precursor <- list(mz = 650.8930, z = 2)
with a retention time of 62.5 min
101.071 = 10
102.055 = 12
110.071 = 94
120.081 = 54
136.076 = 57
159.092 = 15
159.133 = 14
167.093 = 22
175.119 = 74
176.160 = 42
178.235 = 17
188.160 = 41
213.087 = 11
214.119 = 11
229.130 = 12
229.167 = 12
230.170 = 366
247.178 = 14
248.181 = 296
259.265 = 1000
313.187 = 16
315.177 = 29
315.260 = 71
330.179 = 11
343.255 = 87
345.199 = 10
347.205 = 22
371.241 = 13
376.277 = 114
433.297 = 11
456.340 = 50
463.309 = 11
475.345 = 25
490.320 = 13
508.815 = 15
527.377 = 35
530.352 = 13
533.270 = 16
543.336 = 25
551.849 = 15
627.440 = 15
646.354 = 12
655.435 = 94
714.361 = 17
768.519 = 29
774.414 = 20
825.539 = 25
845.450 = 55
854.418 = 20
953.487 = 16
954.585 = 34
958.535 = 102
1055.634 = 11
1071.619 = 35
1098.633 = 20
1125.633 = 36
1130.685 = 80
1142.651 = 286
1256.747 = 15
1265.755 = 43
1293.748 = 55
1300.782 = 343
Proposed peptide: [TMT6plex]-LLAQLGETAR 99%
Formula: C54[13C]4H102N15[15N]O17; Calculated mass: 1299.7713 Da; Share of listed intensity explained: 36%; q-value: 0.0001; Neutral mass: 1299.771 Da
Labelled peaks:
| m/z | ion |
|---|---|
| 101.071 | imm(Q) |
| 102.055 | imm(E) |
| 175.119 | y1 |
| 229.130 | y2-NH3 |
| 230.170 | whole tag |
| 315.260 | a1 |
| 330.179 | y3-NH3 |
| 343.255 | b1 |
| 347.205 | y3 |
| 456.340 | b2 |
| 527.377 | b3 |
| 533.270 | y5 |
| 627.440 | a4 |
| 646.354 | y6 |
| 655.435 | b4 |
| 768.519 | b5 |
| 774.414 | y7 |
| 825.539 | b6 |
| 845.450 | y8 |
| 954.585 | b7 |
| 958.535 | y9 |
| 1055.634 | b8 |
| 1300.782 | prec |

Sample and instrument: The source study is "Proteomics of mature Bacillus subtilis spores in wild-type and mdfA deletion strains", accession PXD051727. Source species: Bacillus subtilis PY79. Sample conditions: strain: PY79; material: mature spores; extract: high pH reversed-phase peptide fraction; fraction: 6. The digestion used trypsin. The measurements were made on Orbitrap Fusion.